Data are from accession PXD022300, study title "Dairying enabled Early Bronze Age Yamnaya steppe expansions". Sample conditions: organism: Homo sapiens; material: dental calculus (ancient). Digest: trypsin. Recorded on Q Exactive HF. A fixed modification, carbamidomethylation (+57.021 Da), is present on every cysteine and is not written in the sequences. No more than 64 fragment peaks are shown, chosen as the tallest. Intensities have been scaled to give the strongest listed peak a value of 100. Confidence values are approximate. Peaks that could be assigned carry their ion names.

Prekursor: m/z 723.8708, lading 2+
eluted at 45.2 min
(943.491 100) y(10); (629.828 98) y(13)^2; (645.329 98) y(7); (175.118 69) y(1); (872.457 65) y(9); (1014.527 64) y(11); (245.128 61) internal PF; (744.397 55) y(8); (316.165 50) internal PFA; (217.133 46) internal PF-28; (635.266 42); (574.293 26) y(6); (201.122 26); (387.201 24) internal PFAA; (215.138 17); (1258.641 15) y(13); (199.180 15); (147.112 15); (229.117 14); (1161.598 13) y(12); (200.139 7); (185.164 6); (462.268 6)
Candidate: STPFAAQVAAEAAGR 0.99
Modifications: none
Molecular formula: C62H99N19O21
Error: +0.5 ppm
Matched intensity: 84%
Backbone bonds with an ion: 9 of 14
Precursor neutral mass: 1445.727 Da